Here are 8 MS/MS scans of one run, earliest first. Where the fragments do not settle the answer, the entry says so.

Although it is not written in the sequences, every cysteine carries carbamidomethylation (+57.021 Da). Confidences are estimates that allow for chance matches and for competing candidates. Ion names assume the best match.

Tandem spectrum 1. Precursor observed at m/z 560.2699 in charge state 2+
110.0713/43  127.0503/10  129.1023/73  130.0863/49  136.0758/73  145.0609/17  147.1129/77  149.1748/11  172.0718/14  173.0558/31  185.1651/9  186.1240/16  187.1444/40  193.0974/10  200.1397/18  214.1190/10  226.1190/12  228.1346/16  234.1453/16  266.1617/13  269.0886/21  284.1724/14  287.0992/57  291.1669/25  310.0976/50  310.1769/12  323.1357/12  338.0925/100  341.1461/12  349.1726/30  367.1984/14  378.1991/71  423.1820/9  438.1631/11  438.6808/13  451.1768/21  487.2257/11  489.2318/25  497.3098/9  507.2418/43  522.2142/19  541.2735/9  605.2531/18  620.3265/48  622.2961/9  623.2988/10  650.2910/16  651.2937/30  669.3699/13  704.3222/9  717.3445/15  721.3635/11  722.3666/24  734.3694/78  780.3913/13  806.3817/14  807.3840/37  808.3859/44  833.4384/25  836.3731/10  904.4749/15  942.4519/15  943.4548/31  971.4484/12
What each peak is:
m/z 147.1129: y1
m/z 234.1453: y2
m/z 291.1669: y3
m/z 378.1991: y4
m/z 507.2418: y5
m/z 620.3265: y6
m/z 734.3694: y7
m/z 833.4384: y8
m/z 173.0558: b2
m/z 287.0992: b3
m/z 129.1023: y1-H2O
m/z 130.0863: y1-NH3
m/z 489.2318: y5-H2O
m/z 717.3445: y7-NH3
m/z 269.0886: b3-H2O
m/z 145.0609: a2
Top hit: N[Deamidated]GNVNLESGSK
Match probability: 90%
Close rivals: NGN[Deamidated]VNLESGSK (prob. 10%)
Too few site-determining ions to place the modification firmly.
Share of listed intensity explained: 41%
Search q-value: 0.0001

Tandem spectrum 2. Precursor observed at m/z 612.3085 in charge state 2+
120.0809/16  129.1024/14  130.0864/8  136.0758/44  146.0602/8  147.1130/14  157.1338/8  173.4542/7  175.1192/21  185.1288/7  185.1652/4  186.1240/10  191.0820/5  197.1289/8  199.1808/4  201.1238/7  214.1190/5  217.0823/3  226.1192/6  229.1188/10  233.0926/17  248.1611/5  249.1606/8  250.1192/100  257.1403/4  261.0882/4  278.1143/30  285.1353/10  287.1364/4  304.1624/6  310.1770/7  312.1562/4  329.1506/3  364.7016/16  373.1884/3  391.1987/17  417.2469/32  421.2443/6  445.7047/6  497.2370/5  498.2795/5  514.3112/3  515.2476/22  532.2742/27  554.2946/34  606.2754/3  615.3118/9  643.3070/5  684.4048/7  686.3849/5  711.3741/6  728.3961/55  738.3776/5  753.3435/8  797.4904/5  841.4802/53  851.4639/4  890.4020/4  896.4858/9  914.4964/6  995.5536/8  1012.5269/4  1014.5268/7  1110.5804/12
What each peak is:
m/z 147.1130: y1
m/z 248.1611: y2
m/z 606.2754: y5
m/z 753.3435: y6
m/z 890.4020: y7
m/z 445.7047: y7²⁺
m/z 185.1288: b2
m/z 373.1884: b6²⁺
m/z 129.1024: y1-H2O
m/z 130.0864: y1-NH3
m/z 157.1338: a2
m/z 120.0809: F immonium
Top hit: LAFHFEDNTK via the M+2 peak
Match probability: 85%
Close rivals: nothing close
Share of listed intensity explained: 12%
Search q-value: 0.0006

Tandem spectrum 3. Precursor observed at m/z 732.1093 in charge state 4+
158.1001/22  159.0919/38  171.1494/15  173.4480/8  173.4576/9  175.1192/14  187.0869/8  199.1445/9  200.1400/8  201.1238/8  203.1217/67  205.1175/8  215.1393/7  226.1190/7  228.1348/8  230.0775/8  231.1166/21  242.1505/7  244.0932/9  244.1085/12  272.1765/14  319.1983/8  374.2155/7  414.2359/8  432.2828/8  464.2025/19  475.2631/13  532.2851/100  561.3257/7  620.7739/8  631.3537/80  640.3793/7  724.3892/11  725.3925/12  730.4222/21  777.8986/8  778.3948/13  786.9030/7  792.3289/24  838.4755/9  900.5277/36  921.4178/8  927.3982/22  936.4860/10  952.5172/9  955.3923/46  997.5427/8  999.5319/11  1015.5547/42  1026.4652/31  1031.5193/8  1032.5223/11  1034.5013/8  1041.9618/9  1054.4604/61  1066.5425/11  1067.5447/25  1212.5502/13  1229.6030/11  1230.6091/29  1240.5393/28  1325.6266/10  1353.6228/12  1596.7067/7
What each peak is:
m/z 175.1192: y1
m/z 374.2155: y3
m/z 475.2631: y4
m/z 532.2851: y5
m/z 631.3537: y6
m/z 730.4222: y7
m/z 900.5277: y9
m/z 1015.5547: y10
m/z 786.9030: y15²⁺
m/z 936.4860: y17²⁺
m/z 1067.5447: y19²⁺
m/z 792.3289: b6
m/z 955.3923: b7
m/z 1054.4604: b8
m/z 1240.5393: b9
m/z 620.7739: b9²⁺
m/z 1353.6228: b10
m/z 1596.7067: b12
m/z 1041.9618: b17²⁺
m/z 997.5427: y10-H2O
m/z 777.8986: y15-H2O²⁺
m/z 778.3948: y15-NH3²⁺
m/z 927.3982: a7
m/z 1026.4652: a8
m/z 1212.5502: a9
m/z 1325.6266: a10
m/z 171.1494: internal VV-CO
m/z 199.1445: internal VV
m/z 230.0775: internal DN
m/z 242.1505: internal IQ
m/z 244.0932: internal QD
m/z 414.2359: internal KN[Deamidated]GL
m/z 159.0919: W immonium
Top hit: YQDRDNYVWIQDADKN[Deamidated]GLVVGTQAR
Match probability: 99%
Close rivals: nothing close
Share of listed intensity explained: 65%
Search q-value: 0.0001

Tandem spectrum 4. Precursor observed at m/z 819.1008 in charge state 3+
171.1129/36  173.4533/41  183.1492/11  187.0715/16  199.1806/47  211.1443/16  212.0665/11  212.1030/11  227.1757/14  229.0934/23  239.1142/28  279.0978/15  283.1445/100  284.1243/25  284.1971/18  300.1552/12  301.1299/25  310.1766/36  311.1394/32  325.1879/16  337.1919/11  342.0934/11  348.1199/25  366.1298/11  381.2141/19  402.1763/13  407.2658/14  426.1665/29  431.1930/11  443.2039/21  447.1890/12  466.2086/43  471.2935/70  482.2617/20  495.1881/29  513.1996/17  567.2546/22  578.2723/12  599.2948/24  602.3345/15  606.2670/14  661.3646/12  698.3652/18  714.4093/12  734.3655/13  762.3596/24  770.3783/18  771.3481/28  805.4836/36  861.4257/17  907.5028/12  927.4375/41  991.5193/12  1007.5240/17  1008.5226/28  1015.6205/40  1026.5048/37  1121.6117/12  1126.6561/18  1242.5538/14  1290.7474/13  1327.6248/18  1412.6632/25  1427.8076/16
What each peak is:
m/z 310.1766: y2
m/z 381.2141: y3
m/z 482.2617: y4
m/z 805.4836: y7
m/z 1015.6205: y9
m/z 1290.7474: y11
m/z 1427.8076: y12
m/z 714.4093: y12²⁺
m/z 907.5028: y16²⁺
m/z 171.1129: b2
m/z 300.1552: b3
m/z 1126.6561: y10-NH3
Top hit: LGENDIATN[Deamidated]VHFQPLPLLTAYK
Match probability: 65%
Close rivals: LGEN[Deamidated]DIATNVHFQPLPLLTAYK (prob. 20%)
Too few site-determining ions to place the modification firmly.

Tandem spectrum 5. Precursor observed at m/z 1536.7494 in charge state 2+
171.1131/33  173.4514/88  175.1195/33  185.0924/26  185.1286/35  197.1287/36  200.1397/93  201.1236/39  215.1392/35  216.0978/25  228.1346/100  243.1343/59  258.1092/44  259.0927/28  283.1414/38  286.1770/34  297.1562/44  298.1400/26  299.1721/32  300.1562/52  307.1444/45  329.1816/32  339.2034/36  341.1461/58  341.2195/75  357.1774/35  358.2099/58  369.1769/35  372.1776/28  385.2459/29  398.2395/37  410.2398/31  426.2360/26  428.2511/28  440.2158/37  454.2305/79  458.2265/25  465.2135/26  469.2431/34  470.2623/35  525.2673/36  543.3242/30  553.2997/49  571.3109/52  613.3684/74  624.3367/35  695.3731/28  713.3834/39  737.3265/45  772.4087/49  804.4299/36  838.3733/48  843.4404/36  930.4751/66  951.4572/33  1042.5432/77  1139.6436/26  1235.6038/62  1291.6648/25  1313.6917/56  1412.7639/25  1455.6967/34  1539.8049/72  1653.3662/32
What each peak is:
m/z 307.1444: y2
m/z 465.2135: y4
m/z 737.3265: y7
m/z 838.3733: y8
m/z 951.4572: y9
m/z 1235.6038: y13
m/z 258.1092: b3
m/z 357.1774: b4
m/z 458.2265: b5
m/z 571.3109: b6
m/z 713.3834: b8
m/z 440.2158: b5-H2O
m/z 553.2997: b6-H2O
m/z 624.3367: b7-H2O
m/z 695.3731: b8-H2O
m/z 329.1816: a4
m/z 228.1346: internal GGL
m/z 286.1770: internal TLA
m/z 341.2195: internal GGLL
m/z 385.2459: internal VTLA
Top hit: AADVTLAAFFGPPSETNFGGGLLTGSQSACK via the M+1 peak
Match probability: 90%
Close rivals: nothing close
Share of listed intensity explained: 32%
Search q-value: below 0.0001

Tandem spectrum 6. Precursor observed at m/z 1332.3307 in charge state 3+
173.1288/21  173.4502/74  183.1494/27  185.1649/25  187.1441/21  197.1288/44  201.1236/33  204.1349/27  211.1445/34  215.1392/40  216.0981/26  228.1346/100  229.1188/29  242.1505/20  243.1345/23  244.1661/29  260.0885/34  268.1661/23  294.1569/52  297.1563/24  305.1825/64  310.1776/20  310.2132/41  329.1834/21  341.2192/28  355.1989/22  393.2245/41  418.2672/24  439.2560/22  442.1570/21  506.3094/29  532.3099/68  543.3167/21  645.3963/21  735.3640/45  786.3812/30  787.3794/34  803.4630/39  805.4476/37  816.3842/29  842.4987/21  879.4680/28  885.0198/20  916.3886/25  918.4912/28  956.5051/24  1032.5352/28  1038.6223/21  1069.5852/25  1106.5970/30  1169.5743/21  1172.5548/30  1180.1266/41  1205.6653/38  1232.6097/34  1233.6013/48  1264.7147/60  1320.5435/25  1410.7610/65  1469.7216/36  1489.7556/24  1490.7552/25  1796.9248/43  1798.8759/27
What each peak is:
m/z 204.1349: y2
m/z 305.1825: y3
m/z 418.2672: y4
m/z 532.3099: y5
m/z 645.3963: y6
m/z 803.4630: y8
m/z 918.4912: y9
m/z 1032.5352: y10
m/z 1232.6097: y12
m/z 1489.7556: y15
m/z 294.1569: b3
m/z 393.2245: b4
m/z 506.3094: b5
m/z 879.4680: b9
m/z 1106.5970: b11
m/z 1205.6653: b12
m/z 201.1236: y4-NH3²⁺
m/z 1169.5743: y24-NH3²⁺
m/z 216.0981: internal ASG
m/z 329.1834: internal INT
m/z 341.2192: internal INI
m/z 1490.7552: y15 13C
Top hit: VGHVINTGTINVGFDNSIGMYASGVGSIAENDGTINITGK via the M+2 peak
Match probability: 85%
Close rivals: nothing close
Share of listed intensity explained: 34%
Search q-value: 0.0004

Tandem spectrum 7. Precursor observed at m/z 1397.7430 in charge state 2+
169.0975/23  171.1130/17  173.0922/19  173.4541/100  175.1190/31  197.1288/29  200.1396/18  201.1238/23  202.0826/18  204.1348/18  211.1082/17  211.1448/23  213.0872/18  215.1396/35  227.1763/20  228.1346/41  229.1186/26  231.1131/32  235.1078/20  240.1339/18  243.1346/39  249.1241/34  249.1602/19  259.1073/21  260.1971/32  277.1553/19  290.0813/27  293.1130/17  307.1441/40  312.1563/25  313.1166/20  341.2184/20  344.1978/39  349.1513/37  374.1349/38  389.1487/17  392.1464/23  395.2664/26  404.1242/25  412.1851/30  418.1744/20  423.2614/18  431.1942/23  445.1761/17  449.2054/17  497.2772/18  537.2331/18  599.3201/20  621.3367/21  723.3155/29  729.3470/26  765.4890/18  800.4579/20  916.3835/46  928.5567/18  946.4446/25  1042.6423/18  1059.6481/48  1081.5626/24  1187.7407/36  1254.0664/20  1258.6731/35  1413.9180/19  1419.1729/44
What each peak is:
m/z 260.1971: y2
m/z 423.2614: y3
m/z 1059.6481: y9
m/z 1187.7407: y10
m/z 1413.9180: y12
m/z 235.1078: b2
m/z 349.1513: b3
Top hit: YANCEIESEGQVLIKPALLLEYIK via the M+1 peak
Match probability: 80%
Close rivals: nothing close

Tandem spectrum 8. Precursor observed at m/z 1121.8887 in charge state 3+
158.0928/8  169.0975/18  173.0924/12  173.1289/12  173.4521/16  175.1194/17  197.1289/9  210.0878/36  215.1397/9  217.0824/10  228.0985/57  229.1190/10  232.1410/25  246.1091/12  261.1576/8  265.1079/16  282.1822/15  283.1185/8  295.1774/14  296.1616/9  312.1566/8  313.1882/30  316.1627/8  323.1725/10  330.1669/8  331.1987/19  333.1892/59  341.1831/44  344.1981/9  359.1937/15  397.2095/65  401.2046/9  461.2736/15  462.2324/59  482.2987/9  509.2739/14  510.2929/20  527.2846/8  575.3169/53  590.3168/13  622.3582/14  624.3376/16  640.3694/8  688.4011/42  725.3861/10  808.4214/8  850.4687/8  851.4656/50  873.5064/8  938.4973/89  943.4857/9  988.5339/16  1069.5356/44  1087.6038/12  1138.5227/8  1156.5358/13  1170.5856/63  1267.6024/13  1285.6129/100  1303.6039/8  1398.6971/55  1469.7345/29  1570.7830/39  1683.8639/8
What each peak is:
m/z 175.1194: y1
m/z 232.1410: y2
m/z 333.1892: y3
m/z 462.2324: y4
m/z 575.3169: y5
m/z 688.4011: y6
m/z 851.4656: y7
m/z 938.4973: y8
m/z 1069.5356: y9
m/z 1170.5856: y10
m/z 1285.6129: y11
m/z 1398.6971: y12
m/z 1469.7345: y13
m/z 1570.7830: y14
m/z 1683.8639: y15
m/z 246.1091: b3
m/z 359.1937: b4
m/z 527.2846: b6
m/z 640.3694: b7
m/z 158.0928: y1-NH3
m/z 316.1627: y3-NH3
m/z 1267.6024: y11-H2O
m/z 228.0985: b3-H2O
m/z 341.1831: b4-H2O
m/z 509.2739: b6-H2O
m/z 622.3582: b7-H2O
m/z 850.4687: b9-H2O
m/z 331.1987: a4
m/z 169.0975: internal PA
m/z 173.0924: internal TA
m/z 197.1289: internal IT-H2O
m/z 215.1397: internal IT
m/z 217.0824: internal DT
m/z 229.1190: internal LD
m/z 282.1822: internal IPA
m/z 312.1566: internal LDT-H2O
m/z 330.1669: internal LDT
m/z 397.2095: internal PALD
m/z 401.2046: internal TALD
m/z 510.2929: internal PALDI
m/z 624.3376: internal PALDIN
Top hit: GTSIPALDINTTCTSFITALDTMSYLLETGR via the M+1 peak
Match probability: 90%
Close rivals: GTSIPALDIN[Deamidated]TTCTSFITALDTMSYLLETGR (prob. 5%)
Either deamidation, or the instrument picked a heavier isotope.
Share of listed intensity explained: 80%
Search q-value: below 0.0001

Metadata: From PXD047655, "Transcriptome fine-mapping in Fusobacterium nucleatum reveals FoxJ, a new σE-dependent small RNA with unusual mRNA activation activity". Taxonomy: Fusobacterium nucleatum subsp. nucleatum ATCC 23726. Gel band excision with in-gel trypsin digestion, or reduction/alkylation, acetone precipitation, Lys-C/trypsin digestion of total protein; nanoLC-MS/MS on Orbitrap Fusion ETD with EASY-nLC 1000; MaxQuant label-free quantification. Sample conditions: strain: ATCC 23726; material: cells; genome: NZ_CP028109.1. Proteolysis was carried out with trypsin. Spectra were recorded on Orbitrap Fusion using HCD fragmentation.